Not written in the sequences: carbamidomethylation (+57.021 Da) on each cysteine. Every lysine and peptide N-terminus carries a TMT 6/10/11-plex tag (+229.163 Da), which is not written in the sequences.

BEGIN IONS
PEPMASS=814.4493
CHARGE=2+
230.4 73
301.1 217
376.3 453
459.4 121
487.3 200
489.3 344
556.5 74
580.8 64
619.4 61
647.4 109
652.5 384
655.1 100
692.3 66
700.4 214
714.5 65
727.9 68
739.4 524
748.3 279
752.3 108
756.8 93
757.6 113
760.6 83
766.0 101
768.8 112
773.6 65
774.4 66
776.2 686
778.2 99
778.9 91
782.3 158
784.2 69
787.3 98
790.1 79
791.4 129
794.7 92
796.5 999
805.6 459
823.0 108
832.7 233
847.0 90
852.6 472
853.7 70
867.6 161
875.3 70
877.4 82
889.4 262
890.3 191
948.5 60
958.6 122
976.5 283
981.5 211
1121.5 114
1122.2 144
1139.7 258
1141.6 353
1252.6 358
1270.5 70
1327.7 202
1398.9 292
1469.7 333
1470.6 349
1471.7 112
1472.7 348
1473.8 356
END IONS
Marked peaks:
b1 301.1
y1 376.3
a2 459.4
b2 487.3
y2 489.3
a3 619.4
b3 647.4
y3 652.5
y4 739.4
b4 776.2
precursor-H2O^2 805.6
y5 852.6
y5 isotope 853.7
b5 889.4
b5 isotope 890.3
a6 948.5
b6-H2O 958.6
b6 976.5
y6 981.5
b7-H2O 1121.5
b7 1139.7
y7 1141.6
b8 1252.6
y8 1327.7
Assignment: AWCELSYLK
ID confidence: 99%
Mods: only the fixed ones; Matched intensity: 51%; Backbone bonds with an ion: 8 of 8; Protein match: tRNA endonuclease VMS1 (VMS1, Q04311); Position in protein: 385-393; Precursor neutral mass: 1626.884 Da; Order taken from the database: none

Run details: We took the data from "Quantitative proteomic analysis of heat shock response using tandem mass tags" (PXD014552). Taxon: Saccharomyces cerevisiae. Sample conditions: run type: fraction series; method: TMT 2-plex, multinotch SPS-MS3, Orbitrap Fusion; fraction: super-fraction 12. Fragment tolerance: 0.5 m/z.